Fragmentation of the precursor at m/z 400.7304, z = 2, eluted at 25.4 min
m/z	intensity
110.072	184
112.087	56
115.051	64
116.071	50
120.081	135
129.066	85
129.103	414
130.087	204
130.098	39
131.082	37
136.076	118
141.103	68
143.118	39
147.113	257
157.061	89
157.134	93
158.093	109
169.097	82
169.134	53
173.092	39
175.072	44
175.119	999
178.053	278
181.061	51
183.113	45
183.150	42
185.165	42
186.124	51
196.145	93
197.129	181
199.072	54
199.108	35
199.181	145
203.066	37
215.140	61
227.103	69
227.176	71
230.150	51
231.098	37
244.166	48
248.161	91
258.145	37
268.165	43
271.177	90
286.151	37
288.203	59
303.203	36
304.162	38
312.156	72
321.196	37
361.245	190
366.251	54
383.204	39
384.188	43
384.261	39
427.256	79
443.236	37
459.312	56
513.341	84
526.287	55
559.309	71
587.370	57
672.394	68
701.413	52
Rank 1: QIDSPLK, 55% / QLPVESK, 35%
Neutral mass: 799.446 Da
Identified fragments, assuming the first: 129.10 y1-H2O, 130.09 y1-NH3, 147.11 y1, 427.26 y4-NH3, 559.31 y5, 672.39 y6

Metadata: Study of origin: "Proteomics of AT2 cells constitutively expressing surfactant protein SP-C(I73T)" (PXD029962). Biological source: Mus musculus. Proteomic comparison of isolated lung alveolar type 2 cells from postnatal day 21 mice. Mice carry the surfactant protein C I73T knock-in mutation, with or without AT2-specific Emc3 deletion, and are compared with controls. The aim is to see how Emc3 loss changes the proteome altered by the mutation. Recorded for this sample: strain: C57BL/6J; material: isolated lung alveolar type 2 cells; genotype: Sftpc I73T knock-in (I73T/CreERT). The proteins were cleaved with trypsin. The fragmentation method was HCD, and the measurements were made on Q Exactive HF.